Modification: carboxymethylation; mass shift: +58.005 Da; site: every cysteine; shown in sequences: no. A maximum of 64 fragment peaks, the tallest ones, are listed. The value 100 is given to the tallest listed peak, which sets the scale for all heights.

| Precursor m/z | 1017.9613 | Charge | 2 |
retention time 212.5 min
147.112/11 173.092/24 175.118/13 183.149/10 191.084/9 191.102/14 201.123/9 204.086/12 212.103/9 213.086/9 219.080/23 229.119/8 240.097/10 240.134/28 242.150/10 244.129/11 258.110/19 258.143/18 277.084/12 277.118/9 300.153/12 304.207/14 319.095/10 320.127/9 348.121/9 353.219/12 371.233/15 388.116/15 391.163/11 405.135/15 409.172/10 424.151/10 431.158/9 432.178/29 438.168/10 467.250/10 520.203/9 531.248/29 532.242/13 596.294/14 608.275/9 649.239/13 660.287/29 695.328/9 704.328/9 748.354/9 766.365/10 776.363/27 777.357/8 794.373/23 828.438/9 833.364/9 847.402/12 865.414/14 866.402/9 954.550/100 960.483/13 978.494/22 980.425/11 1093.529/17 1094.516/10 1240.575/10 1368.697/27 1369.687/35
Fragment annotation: 173.092 = y2-H2O, 191.102 = y2, 240.134 = b2-H2O, 244.129 = y3-H2O, 258.143 = b2, 300.153 = internal ALD, 320.127 = internal M(ox)AT, 348.121 = internal EM(ox)A, 353.219 = b3-H2O, 371.233 = b3, 391.163 = y4-H2O, 409.172 = y4, 424.151 = internal CYV, 438.168 = internal LCY, 520.203 = y5-H2O, 532.242 = b4, 649.239 = y6-NH3, 776.363 = b6-H2O, 777.357 = b6-NH3, 794.373 = b6, 847.402 = b7-H2O, 865.414 = b7, 960.483 = b8-H2O, 978.494 = b8, 1093.529 = b9, 1240.575 = b10
Candidates, best first:
* EKLCYVALDFEQEM(ox)ATA, secure
Mods: oxidation on M14; Molecular formula: C88H135N19O32S2; Calculated mass: 2033.8962 Da; Share of listed intensity explained: 38%; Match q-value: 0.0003; Specificity: one end was not made by the enzyme

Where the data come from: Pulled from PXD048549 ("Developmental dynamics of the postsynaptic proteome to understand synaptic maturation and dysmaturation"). The study's record names Callithrix jacchus and Mus musculus. Conditions of this sample: health: normal; time: adult; extract: postsynaptic density fraction. Protease for the digest: trypsin. For these measurements the instrument was Q Exactive HF-X and fragmentation was done by HCD.